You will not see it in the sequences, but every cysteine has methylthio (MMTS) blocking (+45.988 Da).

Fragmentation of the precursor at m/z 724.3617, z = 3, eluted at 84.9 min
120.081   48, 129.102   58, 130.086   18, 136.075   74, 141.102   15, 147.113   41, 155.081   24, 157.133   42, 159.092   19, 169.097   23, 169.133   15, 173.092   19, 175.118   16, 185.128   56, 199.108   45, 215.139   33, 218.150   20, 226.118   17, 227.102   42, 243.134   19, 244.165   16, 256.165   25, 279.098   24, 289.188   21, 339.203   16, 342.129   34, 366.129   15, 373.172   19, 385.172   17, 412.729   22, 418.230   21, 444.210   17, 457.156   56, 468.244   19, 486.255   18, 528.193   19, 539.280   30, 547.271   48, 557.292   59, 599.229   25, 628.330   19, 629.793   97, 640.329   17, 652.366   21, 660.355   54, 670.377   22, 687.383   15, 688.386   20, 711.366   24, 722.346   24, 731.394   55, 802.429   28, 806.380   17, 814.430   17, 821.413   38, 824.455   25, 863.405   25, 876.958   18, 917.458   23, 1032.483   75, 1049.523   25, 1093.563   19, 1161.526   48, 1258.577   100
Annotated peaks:
ion	m/z
y1-H2O	129.102
y1-NH3	130.086
int(AP-CO)	141.102
y1	147.113
int(AT-H2O)	155.081
a2	157.133
int(AP)	169.097
int(AT)	173.092
b2	185.128
int(PE-CO)	199.108
int(IE-CO)	215.139
y2	218.150
int(PE)	227.102
int(IE)	243.134
b3	256.165
y3	289.188
b4-H2O	339.203
int(PED)	342.129
int(AATE)	373.172
y4	418.230
int(PEDD)	457.156
b5-H2O	468.244
b5	486.255
int(PEDDA)	528.193
b6-H2O	539.280
y5	547.271
b6	557.292
int(PEDDAA)	599.229
y12^2	629.793
b7-H2O	652.366
y6	660.355
b7	670.377
y7	731.394
y8	802.429
b9-H2O	824.455
y9	917.458
y10	1032.483
y11	1161.526
y12	1258.577
Shortlist:
  LAATEALATAPEDDAAIEEAAK [99%]
PTMs: none
Chemical formula: C92H151N23O37
Calculated monoisotopic mass: 2170.0641 Da
Precursor mass error: -0.4 ppm
Explained intensity: 71%
Cleavages seen: 17 of 21
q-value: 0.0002
Observed mass: 2170.063 Da
Order not shown by the fragments: L1-A2, T4-E5, A8-A10

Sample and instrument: Sample origin: Marchantia polymorpha. Protease used: trypsin. Measured on Orbitrap Exploris 480 (HCD).